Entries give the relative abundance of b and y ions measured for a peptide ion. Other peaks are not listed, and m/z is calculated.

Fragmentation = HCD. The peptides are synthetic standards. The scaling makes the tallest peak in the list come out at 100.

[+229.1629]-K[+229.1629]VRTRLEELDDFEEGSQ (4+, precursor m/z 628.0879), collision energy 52
907.530 <2> [b11++]
850.017 <3> [b10++]
735.961 <3> [b8++]
671.440 <5> [b7++]
605.356 <17> [b11+++]
587.428 <8> [b1+]
567.014 <23> [b10+++]
550.377 <3> [b5++]
528.671 <7> [b9+++]
490.977 <10> [b8+++]
472.326 <3> [b4++]
447.963 <12> [b7+++]
421.802 <3> [b3++]
404.948 <2> [b6+++]
367.254 <5> [b5+++]
294.218 <8> [b1++]
234.108 <20> [y2+]
147.076 <100> [y1+]

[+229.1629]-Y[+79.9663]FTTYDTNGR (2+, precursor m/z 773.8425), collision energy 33
1372.566 <7> [b9+]
1315.545 <4> [b8+]
1201.502 <2> [b7+]
1100.454 <47> [b6+]
1074.485 <12> [y9+]
985.427 <7> [b5+]
927.417 <8> [y8+]
822.364 <9> [b4+]
721.316 <9> [b3+]
620.268 <9> [b2+]
562.258 <10> [y5+]
473.200 <22> [b1+]
447.231 <100> [y4+]
346.183 <7> [y3+]
232.140 <10> [y2+]
175.119 <20> [y1+]

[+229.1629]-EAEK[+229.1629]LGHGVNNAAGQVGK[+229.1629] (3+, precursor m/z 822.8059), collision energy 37
1243.696 <12> [y11+]
1087.606 <31> [y9+]
1086.656 <19> [b6+]
973.563 <14> [y8+]
968.026 <19> [b15++]
916.550 <12> [b4+]
903.997 <17> [b14++]
875.486 <31> [b13++]
859.520 <26> [y7+]
839.967 <55> [b12++]
804.449 <100> [b11++]
788.483 <60> [y6+]
747.427 <52> [b10++]
717.446 <76> [y5+]
690.406 <52> [b9++]
660.424 <12> [y4+]
640.872 <74> [b8++]
612.361 <69> [b7++]
543.832 <24> [b6++]
532.366 <55> [y3+]
515.321 <19> [b5++]
458.779 <12> [b4++]
433.297 <88> [y2+]
430.250 <12> [b2+]
376.276 <29> [y1+]
359.213 <26> [b1+]